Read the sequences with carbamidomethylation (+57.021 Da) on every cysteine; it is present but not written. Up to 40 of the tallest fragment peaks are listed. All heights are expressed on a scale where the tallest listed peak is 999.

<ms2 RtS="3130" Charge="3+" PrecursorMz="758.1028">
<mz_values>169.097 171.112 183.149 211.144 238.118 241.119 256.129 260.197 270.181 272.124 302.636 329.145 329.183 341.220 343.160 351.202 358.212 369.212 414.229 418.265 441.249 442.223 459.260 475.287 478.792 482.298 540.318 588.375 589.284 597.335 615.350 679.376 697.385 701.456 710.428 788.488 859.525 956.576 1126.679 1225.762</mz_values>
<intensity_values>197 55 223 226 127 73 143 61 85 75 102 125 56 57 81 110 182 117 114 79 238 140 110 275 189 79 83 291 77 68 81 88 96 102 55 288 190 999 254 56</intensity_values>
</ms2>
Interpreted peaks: y2 +IK at 260.20, y4 +SA at 418.27, y5 +G at 475.29, y6 +I at 588.38, y7 +I at 701.46, y8 +S at 788.49, y9 +A at 859.53, y10 +P at 956.58, y10^2 at 478.79, y12 +GL at 1126.68, y13 +V at 1225.76, b3 +GDV at 272.12, b4 +G at 329.15, b5 +L at 442.22, int. PA at 169.10, int. GL at 171.11, int. PI-CO at 183.15, int. PI at 211.14, int. PAS-H2O at 238.12, int. PAS at 256.13, int. VGL at 270.18, int. IGSA at 329.18, int. LFP at 358.21, int. LPAS at 369.21, int. PIFT at 459.26, int. PASII at 482.30, int. PIFTVG at 615.35
Top candidate: GDVGLFPIFTVGLPASIIGSAIK
Confidence: very high
Mods: none | Theoretical neutral mass: 2271.2879 Da | Precursor error: -0.6 ppm | Backbone bonds with an ion: 13 of 22 | Protein match: Mitochondrial carrier 2 (EmuJ_000505100, A0A068Y6G6) | Position in protein: 73-95 | Observed mass: 2271.287 Da

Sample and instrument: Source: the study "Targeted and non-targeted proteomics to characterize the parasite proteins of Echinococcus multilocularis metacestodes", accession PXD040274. Derived from Echinococcus multilocularis. Conditions of this sample: material: metacestode vesicle tissue; method: nanoLC C18, Q Exactive, data-dependent label-free. For digestion, trypsin was used. Precursor fragmentation: HCD.